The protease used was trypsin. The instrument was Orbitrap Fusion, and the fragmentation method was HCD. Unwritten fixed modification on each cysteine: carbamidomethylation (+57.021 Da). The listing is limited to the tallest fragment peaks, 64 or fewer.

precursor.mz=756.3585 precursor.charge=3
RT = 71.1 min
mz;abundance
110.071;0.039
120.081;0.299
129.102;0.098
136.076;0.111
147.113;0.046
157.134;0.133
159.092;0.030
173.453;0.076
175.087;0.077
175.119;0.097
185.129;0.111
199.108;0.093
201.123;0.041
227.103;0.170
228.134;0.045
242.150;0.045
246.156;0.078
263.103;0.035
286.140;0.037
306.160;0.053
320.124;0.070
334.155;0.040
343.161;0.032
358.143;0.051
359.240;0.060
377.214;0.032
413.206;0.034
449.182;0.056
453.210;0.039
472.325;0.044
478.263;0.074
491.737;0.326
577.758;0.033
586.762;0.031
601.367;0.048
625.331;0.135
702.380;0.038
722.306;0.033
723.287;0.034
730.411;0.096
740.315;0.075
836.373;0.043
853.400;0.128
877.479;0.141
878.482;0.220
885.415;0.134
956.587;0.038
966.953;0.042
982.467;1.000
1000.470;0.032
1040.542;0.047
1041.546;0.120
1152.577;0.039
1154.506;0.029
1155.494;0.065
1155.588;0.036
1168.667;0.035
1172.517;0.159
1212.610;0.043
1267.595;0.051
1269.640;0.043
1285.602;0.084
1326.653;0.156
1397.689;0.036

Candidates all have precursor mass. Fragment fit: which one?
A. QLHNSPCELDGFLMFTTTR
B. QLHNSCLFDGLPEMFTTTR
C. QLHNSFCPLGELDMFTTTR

Choice B (QLHNSCLFDGLPEMFTTTR). b and y ions with a match: 5 for A, 16 for B and 5 for C.

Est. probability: 99%
Fragment annotation: 175.119 is y1, 377.214 is y3, 478.263 is y4, 625.331 is y5, 885.415 is y7, 982.467 is y8, 491.737 is y8 2+, 1152.577 is y10, 1267.595 is y11, 242.150 is b2, 740.315 is b6, 853.400 is b7, 1000.470 is b8, 1172.517 is b10, 586.762 is b10 2+, 1285.602 is b11, 722.306 is b6-H2O, 723.287 is b6-NH3, 836.373 is b7-NH3, 1154.506 is b10-H2O, 1155.494 is b10-NH3, 577.758 is b10-H2O 2+, 199.108 is int. PE-CO, 227.103 is int. PE, 263.103 is int. FD, 286.140 is int. DGL, 320.124 is int. FDG, 358.143 is int. PEM, 110.071 is Imm-H, 120.081 is Imm-F